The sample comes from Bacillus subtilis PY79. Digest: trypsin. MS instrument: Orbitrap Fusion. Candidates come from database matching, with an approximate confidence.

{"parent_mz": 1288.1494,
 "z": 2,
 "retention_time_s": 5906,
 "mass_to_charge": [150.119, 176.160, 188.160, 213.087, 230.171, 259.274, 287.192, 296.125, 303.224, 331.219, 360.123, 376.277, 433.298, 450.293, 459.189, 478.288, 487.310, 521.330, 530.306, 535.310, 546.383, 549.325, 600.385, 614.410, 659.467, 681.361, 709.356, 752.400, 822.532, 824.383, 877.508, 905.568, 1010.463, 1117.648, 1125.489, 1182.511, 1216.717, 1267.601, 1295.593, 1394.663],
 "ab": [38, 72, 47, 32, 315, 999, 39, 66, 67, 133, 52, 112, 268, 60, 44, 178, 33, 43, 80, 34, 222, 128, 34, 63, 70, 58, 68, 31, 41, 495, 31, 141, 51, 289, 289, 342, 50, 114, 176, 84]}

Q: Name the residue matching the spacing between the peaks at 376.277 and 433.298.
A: A residue mass of 57.021, that of glycine (G), matches the observed gap of 57.021.

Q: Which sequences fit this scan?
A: (tmt)-TFAC(cam)DWDGIVPDM(ox)YILGK(tmt) (prob. 99%)

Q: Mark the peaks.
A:
213.087 → int. PD
230.171 → intact tag
303.224 → a1
331.219 → b1
360.123 → int. PDM(ox)
376.277 → y1
433.298 → y2
450.293 → a2
459.189 → int. VPDM(ox)
478.288 → b2
521.330 → a3
546.383 → y3
549.325 → b3
659.467 → y4
681.361 → a4
709.356 → b4
822.532 → y5
824.383 → b5
905.568 → y6-CH4SO
1010.463 → b6
1117.648 → y8-CH4SO
1125.489 → b7
1182.511 → b8
1216.717 → y9-CH4SO
1267.601 → a9
1295.593 → b9
1394.663 → b10

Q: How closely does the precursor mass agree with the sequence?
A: Calculated m/z 1288.1525 implies an error of -2.4 ppm.